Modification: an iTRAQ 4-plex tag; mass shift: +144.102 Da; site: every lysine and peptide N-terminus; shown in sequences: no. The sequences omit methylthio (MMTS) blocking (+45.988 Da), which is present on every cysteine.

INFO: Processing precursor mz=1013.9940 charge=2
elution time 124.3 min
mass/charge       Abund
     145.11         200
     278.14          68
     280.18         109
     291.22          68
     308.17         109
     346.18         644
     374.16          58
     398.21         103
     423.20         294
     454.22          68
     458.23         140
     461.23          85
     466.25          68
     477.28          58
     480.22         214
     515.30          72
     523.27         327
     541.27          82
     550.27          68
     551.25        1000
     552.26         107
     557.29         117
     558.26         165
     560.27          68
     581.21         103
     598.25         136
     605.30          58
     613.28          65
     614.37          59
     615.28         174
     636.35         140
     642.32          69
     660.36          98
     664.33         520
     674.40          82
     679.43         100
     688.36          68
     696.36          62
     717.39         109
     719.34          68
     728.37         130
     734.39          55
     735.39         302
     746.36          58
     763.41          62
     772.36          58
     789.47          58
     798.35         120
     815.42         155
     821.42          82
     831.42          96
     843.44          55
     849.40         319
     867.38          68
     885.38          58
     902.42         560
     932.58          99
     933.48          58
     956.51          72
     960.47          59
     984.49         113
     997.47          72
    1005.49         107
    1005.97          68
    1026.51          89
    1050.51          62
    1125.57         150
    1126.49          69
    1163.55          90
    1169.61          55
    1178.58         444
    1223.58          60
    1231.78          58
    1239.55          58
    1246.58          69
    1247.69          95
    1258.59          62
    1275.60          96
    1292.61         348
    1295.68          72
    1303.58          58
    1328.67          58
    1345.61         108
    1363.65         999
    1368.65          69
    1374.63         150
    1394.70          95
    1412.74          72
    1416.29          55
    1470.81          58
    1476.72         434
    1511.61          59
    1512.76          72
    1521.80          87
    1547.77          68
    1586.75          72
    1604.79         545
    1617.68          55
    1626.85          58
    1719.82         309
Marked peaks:
- y(3) +GNR, 346.18
- y(5) +PD, 558.26
- y(6) +G, 615.28
- y(7) +L, 728.37
- y(9) +SS, 902.42
- y(11) +YL, 1178.58
- y(12) +N, 1292.61
- y(13) +A, 1363.65
- y(14) +I, 1476.72
- y(15) +A, 1547.77
- y(16) +G, 1604.79
- y(17) +D, 1719.82
- b(1) +Y, 308.17
- b(2) +D, 423.20
- b(3) +G, 480.22
- b(4) +A, 551.25
- b(5) +I, 664.33
- b(6) +A, 735.39
- b(9) +NYL, 1125.57
- b(12) +SSL, 1412.74
- y(6)-NH3, 598.25
- y(12)-NH3, 1275.60
- b(7)-H2O, 831.42
- b(12)-H2O, 1394.70
- a(1), 280.18
- a(5), 636.35
- precursor-NH3^2+, 1005.49
Peptide: YDGAIANYLSSLGPDGNR - very high, 99%
Formula: C85[13C]3H135N24[15N]O30
Explained intensity: 57%
Bonds covered: 12 of 17
Protein match: Bifunctional purine biosynthesis protein PurH (purH, B5EL42)
Residues: 185-202
Species: Acidithiobacillus ferrooxidans
Residues the ladder does not order: Y8-L9, P14-D15, G16-R18

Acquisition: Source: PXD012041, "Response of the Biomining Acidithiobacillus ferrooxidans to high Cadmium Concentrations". The sample was taken from Acidithiobacillus ferrooxidans ATCC 53993. Sample conditions: strain: ATCC 53993; material: cells; itraq mix: control (114), adapted to 100 mM CdSO4 (115), 60 min shock in 75 mM CdSO4 (116). Digestion was done with trypsin. The measurements were made on TripleTOF 5600.